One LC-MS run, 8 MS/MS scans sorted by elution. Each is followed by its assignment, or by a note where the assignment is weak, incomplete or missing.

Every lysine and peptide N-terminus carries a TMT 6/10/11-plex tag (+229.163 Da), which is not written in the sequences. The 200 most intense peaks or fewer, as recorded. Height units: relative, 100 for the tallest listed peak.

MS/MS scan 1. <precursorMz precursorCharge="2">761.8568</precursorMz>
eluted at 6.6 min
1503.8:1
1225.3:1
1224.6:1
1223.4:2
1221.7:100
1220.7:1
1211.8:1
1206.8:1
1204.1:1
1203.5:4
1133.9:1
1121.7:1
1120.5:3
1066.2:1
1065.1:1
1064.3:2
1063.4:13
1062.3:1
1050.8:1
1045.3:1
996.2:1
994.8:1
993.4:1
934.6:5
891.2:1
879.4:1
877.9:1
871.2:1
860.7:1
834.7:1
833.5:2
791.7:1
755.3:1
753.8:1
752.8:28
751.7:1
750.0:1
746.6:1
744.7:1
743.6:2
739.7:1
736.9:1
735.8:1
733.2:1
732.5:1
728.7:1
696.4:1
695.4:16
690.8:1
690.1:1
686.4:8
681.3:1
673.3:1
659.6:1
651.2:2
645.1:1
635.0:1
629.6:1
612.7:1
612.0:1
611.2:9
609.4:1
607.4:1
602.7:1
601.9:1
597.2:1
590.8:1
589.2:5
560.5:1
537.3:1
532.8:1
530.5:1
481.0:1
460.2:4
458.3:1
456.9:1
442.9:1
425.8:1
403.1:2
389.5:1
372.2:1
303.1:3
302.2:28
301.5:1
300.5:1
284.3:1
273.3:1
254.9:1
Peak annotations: 302.2 (y3 +PAD), 460.2 (y5 +GT), 589.2 (y6 +E), 934.6 (b8), 1063.4 (b9 +E), 1120.5 (b10 +G), 1221.7 (b11 +T), 1203.5 (b11-H2O), 752.8 (p-H2O²⁺), 1121.7 (b10 13C)
Best candidate: AASADSTTEGTPAD - 0.99

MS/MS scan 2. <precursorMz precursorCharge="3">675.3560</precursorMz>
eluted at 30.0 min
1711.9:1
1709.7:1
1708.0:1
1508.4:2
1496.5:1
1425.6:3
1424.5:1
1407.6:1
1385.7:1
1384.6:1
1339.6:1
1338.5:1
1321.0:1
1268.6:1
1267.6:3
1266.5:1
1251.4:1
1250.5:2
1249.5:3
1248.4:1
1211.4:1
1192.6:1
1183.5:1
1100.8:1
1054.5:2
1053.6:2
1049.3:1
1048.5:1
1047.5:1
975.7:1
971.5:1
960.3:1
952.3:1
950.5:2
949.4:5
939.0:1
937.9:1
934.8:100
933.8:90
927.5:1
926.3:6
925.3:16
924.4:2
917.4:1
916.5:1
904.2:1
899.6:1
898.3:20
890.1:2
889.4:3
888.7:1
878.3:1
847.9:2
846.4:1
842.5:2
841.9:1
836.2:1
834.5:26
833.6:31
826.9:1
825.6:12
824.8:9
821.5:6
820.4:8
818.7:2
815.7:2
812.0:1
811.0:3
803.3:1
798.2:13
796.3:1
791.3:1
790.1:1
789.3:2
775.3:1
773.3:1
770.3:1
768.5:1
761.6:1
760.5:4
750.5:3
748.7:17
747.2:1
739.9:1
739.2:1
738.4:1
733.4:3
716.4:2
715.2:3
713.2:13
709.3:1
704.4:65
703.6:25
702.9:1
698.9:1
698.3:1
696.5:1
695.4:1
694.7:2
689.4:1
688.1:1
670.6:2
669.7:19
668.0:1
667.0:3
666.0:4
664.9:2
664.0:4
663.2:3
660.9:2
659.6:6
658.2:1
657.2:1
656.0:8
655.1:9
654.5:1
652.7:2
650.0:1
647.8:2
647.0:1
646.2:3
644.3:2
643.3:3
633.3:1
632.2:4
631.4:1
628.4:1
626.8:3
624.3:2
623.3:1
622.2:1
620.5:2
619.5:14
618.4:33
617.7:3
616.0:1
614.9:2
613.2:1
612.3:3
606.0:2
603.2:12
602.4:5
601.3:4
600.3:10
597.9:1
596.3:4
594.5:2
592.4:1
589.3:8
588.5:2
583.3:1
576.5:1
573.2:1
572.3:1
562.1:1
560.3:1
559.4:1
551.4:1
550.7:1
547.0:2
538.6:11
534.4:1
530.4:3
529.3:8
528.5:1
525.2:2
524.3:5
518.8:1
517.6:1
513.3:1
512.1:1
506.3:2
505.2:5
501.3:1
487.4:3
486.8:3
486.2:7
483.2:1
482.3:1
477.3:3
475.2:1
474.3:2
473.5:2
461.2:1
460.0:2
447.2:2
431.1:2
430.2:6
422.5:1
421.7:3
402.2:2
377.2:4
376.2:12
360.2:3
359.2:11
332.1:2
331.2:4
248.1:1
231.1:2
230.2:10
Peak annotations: none made
Best candidate: none found

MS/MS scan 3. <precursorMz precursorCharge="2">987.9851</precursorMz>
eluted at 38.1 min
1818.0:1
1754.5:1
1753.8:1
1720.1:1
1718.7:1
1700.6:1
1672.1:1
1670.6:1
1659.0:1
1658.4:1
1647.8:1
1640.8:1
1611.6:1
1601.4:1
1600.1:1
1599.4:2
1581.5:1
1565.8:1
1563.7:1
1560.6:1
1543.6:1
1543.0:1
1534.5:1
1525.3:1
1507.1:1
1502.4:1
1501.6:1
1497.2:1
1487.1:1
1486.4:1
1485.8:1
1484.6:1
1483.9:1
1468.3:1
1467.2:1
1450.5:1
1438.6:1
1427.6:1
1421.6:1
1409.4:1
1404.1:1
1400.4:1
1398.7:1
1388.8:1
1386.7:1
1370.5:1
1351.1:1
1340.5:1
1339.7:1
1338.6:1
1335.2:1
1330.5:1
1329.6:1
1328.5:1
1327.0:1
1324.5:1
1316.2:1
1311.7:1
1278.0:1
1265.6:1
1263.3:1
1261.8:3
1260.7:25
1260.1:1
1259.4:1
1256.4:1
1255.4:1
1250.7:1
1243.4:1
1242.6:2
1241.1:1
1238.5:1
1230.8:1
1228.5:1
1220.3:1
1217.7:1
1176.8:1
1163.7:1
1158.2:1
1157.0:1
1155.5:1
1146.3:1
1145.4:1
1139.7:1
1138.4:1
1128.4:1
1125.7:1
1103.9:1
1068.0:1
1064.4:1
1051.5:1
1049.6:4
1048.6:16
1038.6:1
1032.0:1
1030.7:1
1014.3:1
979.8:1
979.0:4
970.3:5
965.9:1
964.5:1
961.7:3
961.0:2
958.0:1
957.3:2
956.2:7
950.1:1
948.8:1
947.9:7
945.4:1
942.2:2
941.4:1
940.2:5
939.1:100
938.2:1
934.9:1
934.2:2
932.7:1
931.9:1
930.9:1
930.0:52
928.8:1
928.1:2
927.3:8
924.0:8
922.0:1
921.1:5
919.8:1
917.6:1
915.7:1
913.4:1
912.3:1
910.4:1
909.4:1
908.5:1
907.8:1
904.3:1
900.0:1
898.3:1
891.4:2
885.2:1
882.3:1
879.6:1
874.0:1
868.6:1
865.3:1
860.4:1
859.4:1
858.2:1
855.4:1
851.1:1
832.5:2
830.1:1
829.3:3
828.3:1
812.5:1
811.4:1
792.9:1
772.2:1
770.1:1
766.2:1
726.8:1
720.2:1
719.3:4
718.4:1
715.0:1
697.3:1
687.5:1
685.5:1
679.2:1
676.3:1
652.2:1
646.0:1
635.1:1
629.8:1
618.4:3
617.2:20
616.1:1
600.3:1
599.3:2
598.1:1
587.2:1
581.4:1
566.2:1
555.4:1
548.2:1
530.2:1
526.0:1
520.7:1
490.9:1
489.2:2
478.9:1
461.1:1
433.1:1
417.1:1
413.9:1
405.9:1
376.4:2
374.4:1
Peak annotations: none made
Best candidate: not identified

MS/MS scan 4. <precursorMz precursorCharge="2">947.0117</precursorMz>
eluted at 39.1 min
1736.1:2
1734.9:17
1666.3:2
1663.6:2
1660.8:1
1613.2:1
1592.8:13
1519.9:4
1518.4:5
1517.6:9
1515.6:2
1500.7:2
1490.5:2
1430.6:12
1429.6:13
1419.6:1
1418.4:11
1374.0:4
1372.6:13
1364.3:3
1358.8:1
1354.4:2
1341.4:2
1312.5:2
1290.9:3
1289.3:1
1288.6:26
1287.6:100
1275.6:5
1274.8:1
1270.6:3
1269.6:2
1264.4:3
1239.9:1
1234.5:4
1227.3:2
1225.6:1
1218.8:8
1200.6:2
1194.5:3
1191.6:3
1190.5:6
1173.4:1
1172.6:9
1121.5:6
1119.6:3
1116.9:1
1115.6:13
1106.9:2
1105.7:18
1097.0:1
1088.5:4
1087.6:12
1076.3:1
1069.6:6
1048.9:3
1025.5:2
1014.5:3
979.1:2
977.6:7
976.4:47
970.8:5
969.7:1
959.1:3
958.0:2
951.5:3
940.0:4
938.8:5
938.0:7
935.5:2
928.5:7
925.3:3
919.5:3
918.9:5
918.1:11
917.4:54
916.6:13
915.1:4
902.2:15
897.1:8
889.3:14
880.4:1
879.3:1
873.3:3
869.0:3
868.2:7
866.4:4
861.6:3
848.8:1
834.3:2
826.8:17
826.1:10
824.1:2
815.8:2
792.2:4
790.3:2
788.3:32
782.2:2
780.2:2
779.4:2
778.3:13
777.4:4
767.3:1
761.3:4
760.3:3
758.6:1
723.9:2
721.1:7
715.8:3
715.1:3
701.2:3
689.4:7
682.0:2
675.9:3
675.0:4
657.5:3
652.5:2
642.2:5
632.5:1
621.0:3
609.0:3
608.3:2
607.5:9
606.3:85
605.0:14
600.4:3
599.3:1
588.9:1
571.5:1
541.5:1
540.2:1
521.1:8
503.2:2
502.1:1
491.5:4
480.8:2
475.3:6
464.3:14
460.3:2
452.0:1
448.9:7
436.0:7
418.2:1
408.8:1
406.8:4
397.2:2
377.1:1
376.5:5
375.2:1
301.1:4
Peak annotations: 475.3 (y2 +VK), 606.3 (y3 +M), 778.3 (y5 +GN[Deamidated]), 976.4 (y7 +PT), 1105.7 (y8 +E), 1218.8 (y9 +I), 1275.6 (y10 +G), 1372.6 (y11 +P), 1429.6 (y12 +G), 1592.8 (y13 +Y), 301.1 (b1 +A), 464.3 (b2 +Y), 521.1 (b3 +G), 788.3 (b6 +PGI), 917.4 (b7 +E), 1014.5 (b8 +P), 1115.6 (b9 +T), 1172.6 (b10 +G), 1287.6 (b11 +N[Deamidated]), 1418.4 (b12 +M), 1517.6 (b13 +V), 761.3 (y5-NH3), 1200.6 (y9-H2O), 503.2 (b3-H2O), 600.4 (b4-H2O), 1269.6 (b11-H2O), 1270.6 (b11-NH3), 1500.7 (b13-NH3), 436.0 (a2), 889.3 (a7), 1087.6 (a9 or y8-H2O), 607.5 (y3 13C), 779.4 (y5 13C), 977.6 (y7 13C), 1173.4 (b10 13C), 1288.6 (b11 13C), 1430.6 (y12 13C), 1518.4 (b13 13C)
Best candidate: AYGPGIEPTGN[Deamidated]MVK - 0.99

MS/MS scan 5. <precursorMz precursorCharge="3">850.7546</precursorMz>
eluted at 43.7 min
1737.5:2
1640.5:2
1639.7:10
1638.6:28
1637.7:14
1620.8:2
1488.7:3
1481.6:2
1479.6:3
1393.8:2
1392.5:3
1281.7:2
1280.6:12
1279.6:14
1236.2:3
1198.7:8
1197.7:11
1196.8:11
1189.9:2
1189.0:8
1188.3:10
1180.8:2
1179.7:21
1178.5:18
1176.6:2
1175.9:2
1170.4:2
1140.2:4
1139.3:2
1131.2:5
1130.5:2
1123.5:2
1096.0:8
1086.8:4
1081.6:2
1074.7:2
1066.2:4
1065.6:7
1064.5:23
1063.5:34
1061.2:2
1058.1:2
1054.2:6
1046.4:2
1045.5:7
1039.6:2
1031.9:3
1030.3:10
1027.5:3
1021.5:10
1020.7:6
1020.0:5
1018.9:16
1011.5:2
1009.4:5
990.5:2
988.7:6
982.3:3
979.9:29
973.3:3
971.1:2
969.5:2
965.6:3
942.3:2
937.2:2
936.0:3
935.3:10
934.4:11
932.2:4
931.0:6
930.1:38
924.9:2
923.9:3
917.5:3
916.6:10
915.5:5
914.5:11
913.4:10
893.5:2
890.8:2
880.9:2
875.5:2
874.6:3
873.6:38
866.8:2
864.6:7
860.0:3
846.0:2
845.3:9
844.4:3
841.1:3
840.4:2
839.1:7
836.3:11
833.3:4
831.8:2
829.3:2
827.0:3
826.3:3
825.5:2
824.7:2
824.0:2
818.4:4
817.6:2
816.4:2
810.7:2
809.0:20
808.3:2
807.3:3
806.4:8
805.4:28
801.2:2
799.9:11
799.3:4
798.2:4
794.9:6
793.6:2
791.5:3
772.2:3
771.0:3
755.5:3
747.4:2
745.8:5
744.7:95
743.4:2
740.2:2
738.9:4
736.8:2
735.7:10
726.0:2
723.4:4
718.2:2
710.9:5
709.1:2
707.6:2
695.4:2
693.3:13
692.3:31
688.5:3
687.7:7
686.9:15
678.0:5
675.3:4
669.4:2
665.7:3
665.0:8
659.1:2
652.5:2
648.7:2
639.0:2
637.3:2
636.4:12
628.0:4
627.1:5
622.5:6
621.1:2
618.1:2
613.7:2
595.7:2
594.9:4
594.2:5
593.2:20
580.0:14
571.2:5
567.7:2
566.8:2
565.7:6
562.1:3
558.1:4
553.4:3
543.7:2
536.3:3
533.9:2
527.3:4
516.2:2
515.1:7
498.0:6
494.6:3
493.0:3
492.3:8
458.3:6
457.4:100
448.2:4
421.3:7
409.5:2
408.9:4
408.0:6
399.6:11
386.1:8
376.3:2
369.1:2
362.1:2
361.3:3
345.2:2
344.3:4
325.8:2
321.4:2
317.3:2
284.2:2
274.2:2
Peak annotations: 492.3 (y4), 593.2 (y5 +T), 692.3 (y6 +V), 805.4 (y7 +L), 934.4 (y8 +E), 1063.5 (y9 +E), 1178.5 (y10 +D), 1279.6 (y11 +T), 1479.6 (y13 +SL), 1637.7 (y15 +GT), 1018.9 (y19²⁺), 386.1 (b1 +R), 669.4 (b4 +EPG), 399.6 (b5²⁺ +E), 913.4 (b6 +N[Deamidated]), 457.4 (b6²⁺), 580.0 (b9²⁺ +GTS), 636.4 (b10²⁺ +L), 686.9 (b11²⁺ +T), 744.7 (b12²⁺ +D), 809.0 (b13²⁺ +E), 873.6 (b14²⁺ +E), 930.1 (b15²⁺ +L), 979.9 (b16²⁺ +V), 1030.3 (b17²⁺ +T), 1188.3 (b20²⁺ +MSV), 675.3 (y6-NH3), 1045.5 (y9-H2O), 799.9 (b13-H2O²⁺), 1179.7 (b20-H2O²⁺), 1021.5 (b17-NH3²⁺ or b17-H2O²⁺), 594.2 (y5 13C), 693.3 (y6 13C), 806.4 (y7 13C), 1064.5 (y9 13C), 1280.6 (y11 13C)
Best candidate: REPGEN[Deamidated]GTSLTDEELVTMSVR - 0.98

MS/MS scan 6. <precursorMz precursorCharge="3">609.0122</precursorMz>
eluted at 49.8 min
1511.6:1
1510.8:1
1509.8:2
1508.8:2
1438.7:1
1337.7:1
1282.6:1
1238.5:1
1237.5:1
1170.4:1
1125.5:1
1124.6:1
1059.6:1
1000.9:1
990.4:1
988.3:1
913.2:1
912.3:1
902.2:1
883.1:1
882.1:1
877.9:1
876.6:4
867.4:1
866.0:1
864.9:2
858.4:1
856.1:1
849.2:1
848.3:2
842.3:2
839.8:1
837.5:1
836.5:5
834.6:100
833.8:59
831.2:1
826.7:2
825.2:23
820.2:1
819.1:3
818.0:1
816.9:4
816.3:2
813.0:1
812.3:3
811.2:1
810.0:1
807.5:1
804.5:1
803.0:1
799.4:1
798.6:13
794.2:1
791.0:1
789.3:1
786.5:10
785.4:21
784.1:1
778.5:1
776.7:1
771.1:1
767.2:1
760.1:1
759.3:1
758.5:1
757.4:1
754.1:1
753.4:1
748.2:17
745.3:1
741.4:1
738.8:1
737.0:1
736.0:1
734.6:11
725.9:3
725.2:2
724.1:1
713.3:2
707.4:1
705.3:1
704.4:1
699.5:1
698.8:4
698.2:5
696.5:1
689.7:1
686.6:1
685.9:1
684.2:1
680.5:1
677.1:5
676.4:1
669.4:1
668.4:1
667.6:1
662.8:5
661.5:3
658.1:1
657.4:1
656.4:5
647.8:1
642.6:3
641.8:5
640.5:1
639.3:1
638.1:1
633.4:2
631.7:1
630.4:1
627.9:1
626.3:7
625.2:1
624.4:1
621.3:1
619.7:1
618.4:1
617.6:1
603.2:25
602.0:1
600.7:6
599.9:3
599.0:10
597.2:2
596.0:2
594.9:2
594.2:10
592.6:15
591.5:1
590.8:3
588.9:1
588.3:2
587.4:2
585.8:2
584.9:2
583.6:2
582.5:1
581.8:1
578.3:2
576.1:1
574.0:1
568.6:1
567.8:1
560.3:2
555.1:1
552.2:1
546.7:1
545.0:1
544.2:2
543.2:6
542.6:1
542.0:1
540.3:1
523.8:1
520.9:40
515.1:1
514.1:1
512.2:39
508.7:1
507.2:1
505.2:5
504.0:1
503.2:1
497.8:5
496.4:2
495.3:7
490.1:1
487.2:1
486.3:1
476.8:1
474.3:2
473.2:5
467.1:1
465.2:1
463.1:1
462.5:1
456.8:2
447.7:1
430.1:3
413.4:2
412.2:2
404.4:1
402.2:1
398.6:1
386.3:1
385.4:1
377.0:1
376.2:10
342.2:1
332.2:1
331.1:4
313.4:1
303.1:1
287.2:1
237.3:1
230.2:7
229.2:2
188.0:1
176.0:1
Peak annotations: none made
Best candidate: none found

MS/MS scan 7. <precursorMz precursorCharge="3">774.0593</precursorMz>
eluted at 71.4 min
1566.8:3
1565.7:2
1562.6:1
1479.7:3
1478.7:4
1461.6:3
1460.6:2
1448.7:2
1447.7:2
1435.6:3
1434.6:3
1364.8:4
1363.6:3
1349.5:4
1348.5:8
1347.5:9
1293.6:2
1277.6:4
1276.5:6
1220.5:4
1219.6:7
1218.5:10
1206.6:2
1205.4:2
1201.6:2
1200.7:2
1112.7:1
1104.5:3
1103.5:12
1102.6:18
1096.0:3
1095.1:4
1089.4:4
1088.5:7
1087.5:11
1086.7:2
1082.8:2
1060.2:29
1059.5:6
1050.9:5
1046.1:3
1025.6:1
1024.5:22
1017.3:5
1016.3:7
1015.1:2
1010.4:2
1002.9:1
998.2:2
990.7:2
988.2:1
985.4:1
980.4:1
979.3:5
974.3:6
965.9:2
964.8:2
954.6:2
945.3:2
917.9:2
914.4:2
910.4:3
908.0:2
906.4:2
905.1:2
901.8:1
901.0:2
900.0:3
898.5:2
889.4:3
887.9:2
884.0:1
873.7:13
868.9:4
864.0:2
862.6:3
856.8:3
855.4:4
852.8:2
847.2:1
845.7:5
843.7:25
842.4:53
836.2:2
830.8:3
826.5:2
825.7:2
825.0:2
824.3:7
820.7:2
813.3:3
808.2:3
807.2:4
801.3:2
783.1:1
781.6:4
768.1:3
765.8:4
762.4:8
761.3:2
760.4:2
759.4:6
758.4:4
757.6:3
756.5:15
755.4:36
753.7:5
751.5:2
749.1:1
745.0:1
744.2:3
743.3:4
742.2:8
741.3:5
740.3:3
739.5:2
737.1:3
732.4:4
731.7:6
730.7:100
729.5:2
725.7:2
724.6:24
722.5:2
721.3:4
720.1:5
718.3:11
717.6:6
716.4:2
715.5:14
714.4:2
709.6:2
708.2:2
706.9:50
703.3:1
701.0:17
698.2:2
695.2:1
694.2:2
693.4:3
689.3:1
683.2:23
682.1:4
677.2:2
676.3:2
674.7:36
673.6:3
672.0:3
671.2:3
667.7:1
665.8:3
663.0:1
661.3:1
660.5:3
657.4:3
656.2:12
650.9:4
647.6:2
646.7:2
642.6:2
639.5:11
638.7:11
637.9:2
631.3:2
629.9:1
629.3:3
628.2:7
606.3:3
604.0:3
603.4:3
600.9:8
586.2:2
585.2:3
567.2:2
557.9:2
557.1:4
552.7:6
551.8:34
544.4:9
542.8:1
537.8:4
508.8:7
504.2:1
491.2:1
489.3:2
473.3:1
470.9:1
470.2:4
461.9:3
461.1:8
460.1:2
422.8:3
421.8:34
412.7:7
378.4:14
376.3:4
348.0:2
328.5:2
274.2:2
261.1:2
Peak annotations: 759.4 (y8), 1218.5 (y12), 1478.7 (y14 +PY), 656.2 (b6), 755.4 (b7 +V), 378.4 (b7²⁺), 842.4 (b8 +S), 421.8 (b8²⁺), 1102.6 (b10 +PY), 551.8 (b10²⁺), 724.6 (b13²⁺ +PTF), 873.7 (b16²⁺ +NPS), 1024.5 (b19²⁺ +SDV), 855.4 (y9-H2O), 715.5 (b13-H2O²⁺), 657.4 (b6 13C), 756.5 (b7 13C), 760.4 (y8 13C), 1103.5 (b10 13C), 1219.6 (y12 13C), 1479.7 (y14 13C)
Best candidate: GGPGSAVSPYPTFNPSSDVAAL - 0.90

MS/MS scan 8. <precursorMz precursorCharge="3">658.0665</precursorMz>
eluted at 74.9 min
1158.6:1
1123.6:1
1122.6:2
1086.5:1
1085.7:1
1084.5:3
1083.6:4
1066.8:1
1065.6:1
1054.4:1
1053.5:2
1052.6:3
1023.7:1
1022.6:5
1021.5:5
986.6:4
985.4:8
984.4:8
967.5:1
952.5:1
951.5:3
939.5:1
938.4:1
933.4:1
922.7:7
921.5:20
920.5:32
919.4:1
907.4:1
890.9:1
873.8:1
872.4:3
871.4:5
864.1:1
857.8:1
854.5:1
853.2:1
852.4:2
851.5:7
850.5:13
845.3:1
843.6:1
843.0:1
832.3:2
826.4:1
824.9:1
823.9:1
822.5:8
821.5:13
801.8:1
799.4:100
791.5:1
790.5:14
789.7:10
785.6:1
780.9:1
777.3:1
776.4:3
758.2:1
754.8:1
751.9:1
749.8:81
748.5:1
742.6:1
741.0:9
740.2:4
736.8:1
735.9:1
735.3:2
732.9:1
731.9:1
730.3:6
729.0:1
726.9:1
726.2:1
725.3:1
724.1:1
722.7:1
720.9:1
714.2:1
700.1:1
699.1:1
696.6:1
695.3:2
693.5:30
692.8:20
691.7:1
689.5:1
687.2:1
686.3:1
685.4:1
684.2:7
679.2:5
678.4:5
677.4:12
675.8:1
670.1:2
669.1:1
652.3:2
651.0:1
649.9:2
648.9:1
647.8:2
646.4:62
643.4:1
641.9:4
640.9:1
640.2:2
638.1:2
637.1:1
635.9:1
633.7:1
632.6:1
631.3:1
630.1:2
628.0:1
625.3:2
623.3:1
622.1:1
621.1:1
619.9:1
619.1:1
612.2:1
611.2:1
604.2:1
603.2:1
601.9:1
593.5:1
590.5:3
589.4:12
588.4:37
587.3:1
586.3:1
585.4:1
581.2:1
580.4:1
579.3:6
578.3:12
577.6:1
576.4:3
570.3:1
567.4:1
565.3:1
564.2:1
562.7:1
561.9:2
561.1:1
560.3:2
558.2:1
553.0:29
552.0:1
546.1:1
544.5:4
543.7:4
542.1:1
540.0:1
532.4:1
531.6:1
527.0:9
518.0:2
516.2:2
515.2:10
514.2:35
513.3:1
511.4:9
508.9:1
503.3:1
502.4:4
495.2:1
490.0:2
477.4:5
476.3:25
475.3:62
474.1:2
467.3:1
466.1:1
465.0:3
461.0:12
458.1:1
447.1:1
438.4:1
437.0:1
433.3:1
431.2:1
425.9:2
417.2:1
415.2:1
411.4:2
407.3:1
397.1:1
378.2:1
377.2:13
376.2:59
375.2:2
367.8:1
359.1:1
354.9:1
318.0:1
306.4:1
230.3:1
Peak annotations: 376.2 (y1 +K), 475.3 (y2 +V), 588.4 (y3 +L), 850.5 (y5 +N[Deamidated]F), 951.5 (y6 +T), 1052.6 (y7 +T), 527.0 (y7²⁺), 576.4 (y8²⁺ +V), 514.2 (b3 +GQV), 821.5 (b6 +PPL), 920.5 (b7 +V), 461.0 (b7²⁺), 1021.5 (b8 +T), 511.4 (b8²⁺), 561.9 (b9²⁺ +T), 692.8 (b11²⁺ +N[Deamidated]F), 749.8 (b12²⁺ +L), 799.4 (b13²⁺ +V), 553.0 (b9-H2O²⁺), 377.2 (y1 13C), 476.3 (y2 13C), 515.2 (b3 13C), 589.4 (y3 13C), 822.5 (b6 13C), 851.5 (y5 13C), 921.5 (b7 13C), 952.5 (y6 13C), 1053.5 (y7 13C)
Best candidate: GQVPPLVTTN[Deamidated]FLVK - 0.98

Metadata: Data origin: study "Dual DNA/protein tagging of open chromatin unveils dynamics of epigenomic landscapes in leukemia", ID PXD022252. Species of origin: Homo sapiens. Recorded for this sample: material: nuclear lysate; extract: streptavidin enrichment of biotin-tagged chromatin proteins. Protein cleavage by trypsin. Instrument and fragmentation method: LTQ Orbitrap, CID. Fragment m/z values are accurate only to about 0.5.